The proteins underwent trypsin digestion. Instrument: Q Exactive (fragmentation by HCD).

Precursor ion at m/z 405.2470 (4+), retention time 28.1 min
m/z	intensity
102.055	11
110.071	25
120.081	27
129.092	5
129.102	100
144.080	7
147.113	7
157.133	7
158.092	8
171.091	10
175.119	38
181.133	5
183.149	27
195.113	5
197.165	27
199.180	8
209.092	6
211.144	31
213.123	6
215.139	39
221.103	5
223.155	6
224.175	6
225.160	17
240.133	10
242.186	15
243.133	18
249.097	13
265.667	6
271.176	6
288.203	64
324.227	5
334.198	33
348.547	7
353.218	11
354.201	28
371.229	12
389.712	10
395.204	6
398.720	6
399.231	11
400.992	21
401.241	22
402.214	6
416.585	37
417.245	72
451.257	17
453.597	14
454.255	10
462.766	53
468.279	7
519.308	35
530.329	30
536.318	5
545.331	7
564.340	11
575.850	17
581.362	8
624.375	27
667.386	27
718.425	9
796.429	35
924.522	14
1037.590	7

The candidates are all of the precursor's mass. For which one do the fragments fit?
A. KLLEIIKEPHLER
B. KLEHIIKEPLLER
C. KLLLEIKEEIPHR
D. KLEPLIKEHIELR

KLEPLIKEHIELR, candidate D. b and y ions matched in the spectrum: 4 for A, 9 for B, 2 for C and 19 for D.

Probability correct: 0.99
Fragment annotation:
102.06: imm. E
110.07: imm. H
158.09: y1-NH3
175.12: y1
183.15: int PL-CO
211.14: int PL
215.14: int LE-CO
224.18: b2-H2O
225.16: b2-NH3
242.19: b2
243.13: int LE
265.67: y4^2+
271.18: y2-NH3
288.20: y2
324.23: int PLI
334.20: y5^2+
353.22: b3-H2O
354.20: b3-NH3
371.23: b3
389.71: y6-H2O^2+
395.20: int KEH
398.72: y6^2+
399.23: y3-H2O
400.99: prec-NH3^4+
401.24: prec-NH3^4+ 13C
416.59: y10^3+
417.25: y3
451.26: b4-NH3
454.26: y7-NH3^2+
462.77: y7^2+
468.28: b4
519.31: y8^2+
530.33: y4
536.32: b9-NH3^2+
564.34: b5-NH3
575.85: y9^2+
581.36: b5
624.38: y10^2+
667.39: y5
718.43: int PLIKEH
796.43: y6
924.52: y7